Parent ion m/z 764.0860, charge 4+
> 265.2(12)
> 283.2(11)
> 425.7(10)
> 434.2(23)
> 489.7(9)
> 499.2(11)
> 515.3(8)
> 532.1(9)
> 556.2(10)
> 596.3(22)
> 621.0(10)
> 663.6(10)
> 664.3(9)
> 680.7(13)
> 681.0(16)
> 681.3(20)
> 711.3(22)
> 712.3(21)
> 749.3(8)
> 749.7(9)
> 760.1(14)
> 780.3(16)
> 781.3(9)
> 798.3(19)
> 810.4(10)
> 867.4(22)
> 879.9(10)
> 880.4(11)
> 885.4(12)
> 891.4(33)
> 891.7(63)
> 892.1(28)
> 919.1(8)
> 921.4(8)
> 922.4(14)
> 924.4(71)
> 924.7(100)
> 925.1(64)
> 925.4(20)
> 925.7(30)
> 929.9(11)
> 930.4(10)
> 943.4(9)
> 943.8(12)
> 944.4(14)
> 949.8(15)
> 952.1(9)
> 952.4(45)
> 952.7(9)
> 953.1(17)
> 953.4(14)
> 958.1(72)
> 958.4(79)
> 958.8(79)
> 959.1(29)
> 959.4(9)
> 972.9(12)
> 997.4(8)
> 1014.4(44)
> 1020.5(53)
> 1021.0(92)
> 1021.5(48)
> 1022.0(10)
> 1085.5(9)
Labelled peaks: y2-H2O = 265.2 | y2 = 283.2 | b10++ = 556.2 | b5 = 596.3 | b6 = 711.3 | b7-H2O = 780.3 | b7-H2O M+1 = 781.3 | b7 = 798.3 | y7-H2O = 810.4 | b8-H2O = 867.4 | b8 = 885.4 | b23+++ = 891.7 | y15++ = 922.4 | b24+++ = 924.7 | b25+++ = 958.4 | b9-NH3 = 997.4 | b9 = 1014.4 | y17++ = 1021.0
Hits:
1) HVEETDSSEPVVEDERLHHDTDDVTY - fairly high
Calculated monoisotopic mass: 3052.3170 Da | Precursor mass error: -0.7 ppm | Share of listed intensity explained: 37% | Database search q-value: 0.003 | Protein: Isoform 11 of Aspartyl/asparaginyl beta-hydroxylase (ASPH, Q12797-11) | Residues: 213-238 | Residues whose order the peaks leave open: H1-T5, V12-D23

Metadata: The origin of the sample is Homo sapiens. Conditions of this sample: material: neural retina; clinical group: healthy (no visual impairment). Enzyme: chymotrypsin. Instrument for these spectra: timsTOF Pro 2. Fragments were measured at unit resolution, so match them within 0.5 m/z.